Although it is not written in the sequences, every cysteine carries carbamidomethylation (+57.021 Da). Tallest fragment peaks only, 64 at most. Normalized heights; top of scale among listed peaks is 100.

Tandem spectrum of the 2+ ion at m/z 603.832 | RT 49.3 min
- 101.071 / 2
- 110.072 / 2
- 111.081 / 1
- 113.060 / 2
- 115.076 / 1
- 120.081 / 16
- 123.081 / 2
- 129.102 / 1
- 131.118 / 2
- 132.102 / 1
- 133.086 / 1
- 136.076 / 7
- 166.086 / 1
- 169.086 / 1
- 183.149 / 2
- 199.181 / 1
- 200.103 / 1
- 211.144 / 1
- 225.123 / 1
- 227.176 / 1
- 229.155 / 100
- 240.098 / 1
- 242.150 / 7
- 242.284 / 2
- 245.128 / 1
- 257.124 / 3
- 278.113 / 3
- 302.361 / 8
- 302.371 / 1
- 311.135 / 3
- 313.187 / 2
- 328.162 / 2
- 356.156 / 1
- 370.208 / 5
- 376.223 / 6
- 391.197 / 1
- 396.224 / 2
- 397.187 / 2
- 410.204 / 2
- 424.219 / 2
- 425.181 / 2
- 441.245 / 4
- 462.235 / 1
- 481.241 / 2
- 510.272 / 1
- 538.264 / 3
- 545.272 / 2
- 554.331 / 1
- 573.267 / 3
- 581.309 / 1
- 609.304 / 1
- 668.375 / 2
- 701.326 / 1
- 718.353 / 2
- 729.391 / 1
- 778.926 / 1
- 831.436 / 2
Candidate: IQQALGGYFPL
Certainty: near certain
Also possible: none
Mods: none
Calculated mass: 1205.6445 Da
Stretches of unproven order: I1-Q2
Assignments:
- 101.071 / 2 "Imm-Q"
- 110.072 / 2 "?"
- 111.081 / 1 "?"
- 113.060 / 2 "?"
- 115.076 / 1 "?"
- 120.081 / 16 "Imm-F"
- 123.081 / 2 "?"
- 129.102 / 1 "?"
- 131.118 / 2 "?"
- 132.102 / 1 "y1"
- 133.086 / 1 "?"
- 136.076 / 7 "Imm-Y"
- 166.086 / 1 "?"
- 169.086 / 1 "?"
- 183.149 / 2 "?"
- 199.181 / 1 "?"
- 200.103 / 1 "internal-QA"
- 211.144 / 1 "y2-H2O"
- 225.123 / 1 "b2-NH3"
- 227.176 / 1 "?"
- 229.155 / 100 "y2"
- 240.098 / 1 "?"
- 242.150 / 7 "b2"
- 242.284 / 2 "?"
- 245.128 / 1 "internal-FP"
- 257.124 / 3 "internal-QQ"
- 278.113 / 3 "internal-GGY"
- 302.361 / 8 "?"
- 302.371 / 1 "?"
- 311.135 / 3 "?"
- 313.187 / 2 "internal-QAL"
- 328.162 / 2 "internal-QQA"
- 356.156 / 1 "?"
- 370.208 / 5 "b3"
- 376.223 / 6 "y3"
- 391.197 / 1 "internal-LGGY"
- 396.224 / 2 "?"
- 397.187 / 2 "?"
- 410.204 / 2 "?"
- 424.219 / 2 "b4-NH3"
- 425.181 / 2 "internal-GGYF"
- 441.245 / 4 "b4"
- 462.235 / 1 "?"
- 481.241 / 2 "?"
- 510.272 / 1 "?"
- 538.264 / 3 "?"
- 545.272 / 2 "?"
- 554.331 / 1 "b5"
- 573.267 / 3 "?"
- 581.309 / 1 "?"
- 609.304 / 1 "?"
- 668.375 / 2 "b7"
- 701.326 / 1 "?"
- 718.353 / 2 "?"
- 729.391 / 1 "?"
- 778.926 / 1 "?"
- 831.436 / 2 "b8"

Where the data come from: This sample is of Legionella pneumophila origin. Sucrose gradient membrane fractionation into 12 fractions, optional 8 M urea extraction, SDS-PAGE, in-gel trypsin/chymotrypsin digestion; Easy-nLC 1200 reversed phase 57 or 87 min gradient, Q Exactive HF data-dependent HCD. The protease used was trypsin. Which fragmentation method? HCD.